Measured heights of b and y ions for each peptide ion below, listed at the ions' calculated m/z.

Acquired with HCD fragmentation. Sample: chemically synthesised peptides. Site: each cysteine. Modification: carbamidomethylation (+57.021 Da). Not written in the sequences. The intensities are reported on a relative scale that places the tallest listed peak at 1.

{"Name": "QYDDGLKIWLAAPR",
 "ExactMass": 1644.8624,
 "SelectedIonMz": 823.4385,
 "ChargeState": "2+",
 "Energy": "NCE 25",
 "mzs": [175.119,272.172,343.209,414.246,522.183,527.330,562.851,620.364,677.878,713.409,826.493,933.468,954.588,1119.547,1124.694,1303.668,1517.811],
 "intensities": [0.24,0.41,0.36,0.35,0.25,0.50,0.24,0.39,0.42,1.00,0.93,0.29,0.72,0.23,0.32,0.37,0.74],
 "annotation": ["y1","y2","y3","y4","b4","y5","y10(2+)","y11(2+)","y12(2+)","y6","y7","b8","y8","b9","y10","b11","y13"]}

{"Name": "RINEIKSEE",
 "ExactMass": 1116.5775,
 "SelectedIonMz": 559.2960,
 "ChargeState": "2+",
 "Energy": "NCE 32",
 "mzs": [148.060,257.143,270.192,277.103,364.135,377.732,384.235,421.248,485.769,492.230,513.278,605.314,626.362,754.457,841.489,848.400,970.532],
 "intensities": [0.13,0.01,0.03,0.06,0.12,0.02,0.05,0.31,0.38,0.20,0.66,0.05,0.84,1.00,0.15,0.01,0.04],
 "annotation": ["y1","b4(2+)","b2","y2","y3","b6(2+)","b3","b7(2+)","b8(2+)","y4","b4","y5","b5","b6","b7","y7","b8"]}

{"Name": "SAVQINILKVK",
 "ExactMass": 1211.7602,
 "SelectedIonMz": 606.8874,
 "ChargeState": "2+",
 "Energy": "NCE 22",
 "mzs": [147.113,159.076,246.181,258.145,374.276,386.203,478.319,484.300,487.360,499.287,527.853,563.371,600.444,613.330,714.487,726.414,827.571,839.499,955.630,967.594,1054.698,1066.662],
 "intensities": [0.15,0.14,0.16,0.28,0.17,0.19,0.30,0.03,0.08,0.12,1.00,0.14,0.04,0.02,0.45,0.13,0.42,0.10,0.44,0.05,0.11,0.19],
 "annotation": ["y1","b2","y2","b3","y3","b4","y8(2+)","b9(2+)","y4","b5","y9(2+)","y10(2+)","y5","b6","y6","b7","y7","b8","y8","b9","y9","b10"]}